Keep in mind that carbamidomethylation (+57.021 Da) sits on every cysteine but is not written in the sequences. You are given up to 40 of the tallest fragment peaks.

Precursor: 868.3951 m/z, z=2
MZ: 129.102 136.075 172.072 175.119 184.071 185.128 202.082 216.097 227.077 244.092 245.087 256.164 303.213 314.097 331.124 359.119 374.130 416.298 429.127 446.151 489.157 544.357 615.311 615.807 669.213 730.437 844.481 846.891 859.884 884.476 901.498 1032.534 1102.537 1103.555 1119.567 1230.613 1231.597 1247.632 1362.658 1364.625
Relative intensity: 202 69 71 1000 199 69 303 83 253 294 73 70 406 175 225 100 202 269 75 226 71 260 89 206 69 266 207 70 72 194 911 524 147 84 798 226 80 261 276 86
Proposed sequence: (carb)-SNEDQSMGNWQIKR (prob. 0.99)
Elemental formula: C70H110N24O26S
Theoretical neutral mass: 1734.7744 Da
Error: +0.7 ppm
From protein: Prelamin-A/C (LMNA, P02545)
Residues: 458-471
Organism: Homo sapiens
Observed mass: 1734.776 Da
Matched peaks: 172.072 is int. GN, 175.119 is y1, 216.097 is int. QS, 227.077 is b2-H2O, 244.092 is int. NE, 245.087 is b2, 303.213 is y2, 331.124 is int. DQS, 359.119 is int. NED, 374.130 is b3, 416.298 is y3, 489.157 is b4, 544.357 is y4, 615.311 is y10-H2O++, 615.807 is y10-NH3++, 730.437 is y5, 844.481 is y6, 859.884 is p-NH3++, 884.476 is y7-NH3, 901.498 is y7, 1032.534 is y8, 1102.537 is y9-NH3, 1119.567 is y9, 1230.613 is y10-NH3, 1247.632 is y10, 1362.658 is y11

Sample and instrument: The analysed material came from Homo sapiens. Protease: trypsin. Precursor fragmentation: HCD.